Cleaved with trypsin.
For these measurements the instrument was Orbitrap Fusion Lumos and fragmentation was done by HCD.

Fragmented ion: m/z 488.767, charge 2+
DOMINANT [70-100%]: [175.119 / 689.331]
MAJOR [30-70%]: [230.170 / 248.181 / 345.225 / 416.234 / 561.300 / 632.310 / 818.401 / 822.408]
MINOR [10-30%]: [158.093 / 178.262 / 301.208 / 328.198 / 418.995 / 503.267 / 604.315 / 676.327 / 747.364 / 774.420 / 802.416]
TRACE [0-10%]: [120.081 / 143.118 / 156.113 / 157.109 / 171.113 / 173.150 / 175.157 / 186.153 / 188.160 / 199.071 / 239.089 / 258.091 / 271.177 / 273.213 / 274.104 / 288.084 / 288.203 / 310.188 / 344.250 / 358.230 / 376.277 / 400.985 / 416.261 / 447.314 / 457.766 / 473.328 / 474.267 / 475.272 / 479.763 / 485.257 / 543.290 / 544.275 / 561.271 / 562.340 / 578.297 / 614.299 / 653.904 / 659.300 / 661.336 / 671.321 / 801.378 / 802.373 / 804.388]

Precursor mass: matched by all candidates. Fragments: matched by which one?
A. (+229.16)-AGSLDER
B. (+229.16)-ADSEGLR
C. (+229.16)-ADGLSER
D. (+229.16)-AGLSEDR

Answer: B

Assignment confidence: near certain
Fragment annotation: 175.119 (y1) | 288.203 (y2) | 345.225 (y3) | 474.267 (y4) | 561.300 (y5) | 676.327 (y6) | 301.208 (b1) | 416.234 (b2) | 503.267 (b3) | 632.310 (b4) | 689.331 (b5) | 802.416 (b6) | 157.109 (y1-H2O) | 158.093 (y1-NH3) | 271.177 (y2-NH3) | 328.198 (y3-NH3) | 543.290 (y5-H2O) | 544.275 (y5-NH3) | 659.300 (y6-NH3) | 485.257 (b3-H2O) | 614.299 (b4-H2O) | 671.321 (b5-H2O) | 273.213 (a1) | 475.272 (a3) | 604.315 (a4) | 661.336 (a5) | 774.420 (a6) | 479.763 (p-H2O++) | 143.118 (internal-GL-CO) | 171.113 (internal-GL) | 274.104 (internal-SEG) | 230.170 (cleaved tag)